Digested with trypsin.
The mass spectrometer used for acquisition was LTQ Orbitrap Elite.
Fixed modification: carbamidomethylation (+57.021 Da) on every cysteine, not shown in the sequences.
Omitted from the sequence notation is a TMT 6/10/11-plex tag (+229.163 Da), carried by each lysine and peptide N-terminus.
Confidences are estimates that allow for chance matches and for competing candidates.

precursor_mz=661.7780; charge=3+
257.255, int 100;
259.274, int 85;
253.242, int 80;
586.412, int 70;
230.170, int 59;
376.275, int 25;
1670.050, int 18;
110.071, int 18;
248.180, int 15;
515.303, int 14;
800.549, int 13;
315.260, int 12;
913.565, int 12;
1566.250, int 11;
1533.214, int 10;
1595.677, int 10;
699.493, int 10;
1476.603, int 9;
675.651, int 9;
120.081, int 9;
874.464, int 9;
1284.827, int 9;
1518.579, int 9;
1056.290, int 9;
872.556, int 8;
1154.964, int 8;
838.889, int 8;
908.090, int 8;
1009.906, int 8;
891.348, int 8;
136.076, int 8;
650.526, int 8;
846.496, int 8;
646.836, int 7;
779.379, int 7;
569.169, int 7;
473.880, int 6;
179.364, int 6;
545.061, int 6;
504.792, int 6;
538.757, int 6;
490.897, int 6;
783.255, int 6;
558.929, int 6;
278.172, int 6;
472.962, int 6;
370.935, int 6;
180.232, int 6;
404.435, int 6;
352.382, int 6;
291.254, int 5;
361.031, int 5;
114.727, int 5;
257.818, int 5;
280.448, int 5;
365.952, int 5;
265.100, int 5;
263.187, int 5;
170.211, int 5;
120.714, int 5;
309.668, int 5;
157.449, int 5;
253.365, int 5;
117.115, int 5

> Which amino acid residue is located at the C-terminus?
Lysine (K)

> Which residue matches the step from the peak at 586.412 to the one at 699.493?
Measured gap 113.081 versus residue mass 113.084: a match to leucine or isoleucine (L/I).

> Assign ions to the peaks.
376.275 y1 | 586.412 y3 | 699.493 y4 | 800.549 y5 | 515.303 b3 | 872.556 b4 | 1284.827 b8 | 315.260 a1 | 230.170 tag ion

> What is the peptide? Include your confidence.
IGDKVVITLPLK (confidence 0.99)

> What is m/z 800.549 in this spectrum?
The signal at m/z 800.549 is annotated y5: the last 5 residues (TLPLK), charge 1+.